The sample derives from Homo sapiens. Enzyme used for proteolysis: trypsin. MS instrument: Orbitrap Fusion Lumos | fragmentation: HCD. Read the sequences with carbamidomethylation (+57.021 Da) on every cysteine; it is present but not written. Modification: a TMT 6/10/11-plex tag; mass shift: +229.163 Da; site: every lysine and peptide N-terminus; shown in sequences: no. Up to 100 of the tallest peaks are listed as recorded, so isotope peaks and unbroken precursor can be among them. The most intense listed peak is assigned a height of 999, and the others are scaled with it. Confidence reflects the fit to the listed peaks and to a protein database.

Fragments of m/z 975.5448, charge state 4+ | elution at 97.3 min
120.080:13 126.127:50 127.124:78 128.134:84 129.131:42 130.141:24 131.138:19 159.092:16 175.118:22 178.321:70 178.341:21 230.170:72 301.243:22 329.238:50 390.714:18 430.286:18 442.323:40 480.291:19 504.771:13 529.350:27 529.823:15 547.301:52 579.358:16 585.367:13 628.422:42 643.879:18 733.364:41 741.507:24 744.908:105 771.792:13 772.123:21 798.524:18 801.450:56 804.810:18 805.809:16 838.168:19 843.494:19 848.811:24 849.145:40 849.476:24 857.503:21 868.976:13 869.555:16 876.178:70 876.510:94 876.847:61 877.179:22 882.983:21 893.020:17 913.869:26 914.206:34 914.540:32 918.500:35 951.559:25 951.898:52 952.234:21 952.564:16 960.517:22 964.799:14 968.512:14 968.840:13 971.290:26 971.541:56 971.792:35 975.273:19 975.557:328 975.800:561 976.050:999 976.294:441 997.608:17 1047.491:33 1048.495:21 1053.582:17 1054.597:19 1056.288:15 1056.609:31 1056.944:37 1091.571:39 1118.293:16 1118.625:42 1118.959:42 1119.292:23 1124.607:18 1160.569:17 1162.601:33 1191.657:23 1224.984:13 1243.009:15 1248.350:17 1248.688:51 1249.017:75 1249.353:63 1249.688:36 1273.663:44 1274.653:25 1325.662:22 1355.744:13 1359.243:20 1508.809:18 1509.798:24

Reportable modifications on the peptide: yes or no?
None to report.

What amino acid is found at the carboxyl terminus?
Arginine (R).

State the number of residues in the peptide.
It contains 30 residues.

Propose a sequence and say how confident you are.
VTVVLGAQWGDEGKGKVVDLLAQDADIVCR (prob. 99%)

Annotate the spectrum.
- 876.510: b19^3 13C
- 128.134: reporter
- 127.124: reporter
- 230.170: whole tag
- 876.178: b19^3
- 876.847: b19^3 13C2
- 971.541: prec-NH3^4 13C
- 951.898: b21^3 13C
- 547.301: y4
- 126.127: reporter
- 329.238: b1
- 1273.663: y11
- 129.131: reporter
- 628.422: b4
- 1118.625: b26^3 13C
- 1118.959: b26^3 13C2
- 733.364: y6
- 849.145: y19^3 13C
- 971.792: prec-NH3^4 13C2
- 914.206: b20^3 13C
- 1047.491: y9
- 914.540: b20^3 13C2
- 529.350: b3
- 913.869: b20^3
- 971.290: prec-NH3^4
- 951.559: b21^3
- 849.476: y19^3 13C2
- 130.141: reporter
- 848.811: y19^3
- 741.507: b5
- 1119.292: b26^3 13C3
- 877.179: b19^3 13C3
- 175.118: y1
- 301.243: a1
- 952.234: b21^3 13C2
- 772.123: b16^3 13C
- 1048.495: y9 13C
- 131.138: reporter
- 798.524: b6
- 804.810: b17^3
- 430.286: b2
- 997.608: b8
- 1160.569: y10
- 952.564: b21^3 13C3
- 1118.293: b26^3
- 159.092: imm(W)
- 869.555: b7
- 1056.288: b24^3
- 1355.744: b11
- 771.792: b16^3
Probably co-isolated: KGWEVVESDLYAMNFNPIISR, charge 3, m/z 976.19; its peaks: y5 585.367, y9 1091.571, y10 1162.601, y11 1325.662